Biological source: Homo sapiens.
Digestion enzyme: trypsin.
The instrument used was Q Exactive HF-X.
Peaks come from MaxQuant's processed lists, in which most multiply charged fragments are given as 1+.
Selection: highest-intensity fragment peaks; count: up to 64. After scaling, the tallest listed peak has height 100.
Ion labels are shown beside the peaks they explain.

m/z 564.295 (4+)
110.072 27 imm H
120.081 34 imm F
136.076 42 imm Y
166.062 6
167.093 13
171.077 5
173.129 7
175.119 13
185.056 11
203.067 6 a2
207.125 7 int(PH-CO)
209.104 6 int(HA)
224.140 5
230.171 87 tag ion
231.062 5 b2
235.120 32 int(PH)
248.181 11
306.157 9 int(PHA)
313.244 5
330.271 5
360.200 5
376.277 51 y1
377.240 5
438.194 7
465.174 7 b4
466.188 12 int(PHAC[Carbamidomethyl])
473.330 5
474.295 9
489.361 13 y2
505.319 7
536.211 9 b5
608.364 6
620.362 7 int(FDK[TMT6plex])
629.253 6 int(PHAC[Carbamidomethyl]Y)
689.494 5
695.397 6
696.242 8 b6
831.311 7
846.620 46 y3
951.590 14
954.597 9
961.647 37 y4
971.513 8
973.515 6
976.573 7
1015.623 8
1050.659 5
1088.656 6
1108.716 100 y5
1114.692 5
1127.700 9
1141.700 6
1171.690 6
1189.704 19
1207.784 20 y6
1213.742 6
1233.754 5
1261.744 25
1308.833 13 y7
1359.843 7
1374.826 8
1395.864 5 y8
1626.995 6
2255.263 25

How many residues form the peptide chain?
Length: 15 residues.

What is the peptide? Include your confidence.
DDPHAC[Carbamidomethyl]YSTVFDK[TMT6plex]LK[TMT6plex]
Estimated probability: 99%
Alternatives: none

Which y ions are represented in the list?
y1, y2, y3, y4, y5, y6, y7 and y8.

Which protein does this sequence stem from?
Albumin (ALB, P02769, Bos taurus), residues 387 to 401.